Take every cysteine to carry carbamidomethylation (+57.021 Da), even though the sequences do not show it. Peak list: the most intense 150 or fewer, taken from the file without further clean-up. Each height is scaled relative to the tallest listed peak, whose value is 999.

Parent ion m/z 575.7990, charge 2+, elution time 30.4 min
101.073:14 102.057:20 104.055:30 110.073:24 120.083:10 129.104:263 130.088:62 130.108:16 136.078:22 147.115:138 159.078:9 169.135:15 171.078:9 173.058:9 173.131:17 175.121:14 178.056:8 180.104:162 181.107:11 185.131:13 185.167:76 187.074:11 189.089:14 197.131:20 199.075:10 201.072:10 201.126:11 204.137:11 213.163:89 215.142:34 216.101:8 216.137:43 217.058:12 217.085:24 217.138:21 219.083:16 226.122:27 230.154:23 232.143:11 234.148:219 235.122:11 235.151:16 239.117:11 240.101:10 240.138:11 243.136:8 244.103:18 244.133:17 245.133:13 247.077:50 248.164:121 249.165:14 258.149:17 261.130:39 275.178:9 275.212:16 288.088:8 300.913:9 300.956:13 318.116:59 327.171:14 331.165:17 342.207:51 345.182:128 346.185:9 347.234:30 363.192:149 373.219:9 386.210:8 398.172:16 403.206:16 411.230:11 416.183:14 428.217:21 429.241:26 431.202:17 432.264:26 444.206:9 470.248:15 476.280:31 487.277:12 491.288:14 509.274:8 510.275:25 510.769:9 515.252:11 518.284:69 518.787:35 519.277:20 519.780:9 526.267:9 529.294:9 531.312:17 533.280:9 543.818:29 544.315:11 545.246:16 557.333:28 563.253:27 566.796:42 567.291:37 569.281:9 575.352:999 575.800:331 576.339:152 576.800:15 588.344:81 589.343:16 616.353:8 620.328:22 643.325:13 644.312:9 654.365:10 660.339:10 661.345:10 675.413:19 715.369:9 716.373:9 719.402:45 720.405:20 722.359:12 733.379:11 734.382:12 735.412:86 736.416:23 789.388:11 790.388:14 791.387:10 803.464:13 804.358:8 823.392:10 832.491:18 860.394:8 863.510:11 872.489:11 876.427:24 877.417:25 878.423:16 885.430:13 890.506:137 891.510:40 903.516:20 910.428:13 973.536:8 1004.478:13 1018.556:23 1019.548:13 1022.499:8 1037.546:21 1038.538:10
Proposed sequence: DGDKFGPSVTK (near certain)
PTMs: none | Molecular formula: C50H79N13O18 | Monoisotopic mass: 1149.5666 Da | Bonds covered: 8 of 10 | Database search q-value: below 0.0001 | Observed mass: 1149.583 Da | Stretches of unproven order: G6-S8
Assignments: 575.800 precursor^2+; 129.104 y1-18; 147.115 y1; 248.164 y2; 735.412 y7; 588.344 y6; 518.284 y10^2+; 130.088 y1-17; 566.796 precursor-18^2+; 518.787 y10^2+ isotope; 347.234 y3; 563.253 b5; 736.416 y7 isotope; 230.154 y2-18; 589.343 y6 isotope; 398.172 b4-18; 545.246 b5-18; 130.108 y1-18 isotope; 416.183 b4; 249.165 y2 isotope; 1004.478 b10; 885.430 b9-18; 863.510 y8; 120.083 immonium F; 173.058 b2; 509.274 y10-18^2+; 288.088 b3; 804.358 b8

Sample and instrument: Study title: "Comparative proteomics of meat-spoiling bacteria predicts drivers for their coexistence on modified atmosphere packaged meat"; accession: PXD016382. Digestion of the proteins employed trypsin. Mass spectrometer: Q Exactive HF-X. Fragmentation method: HCD.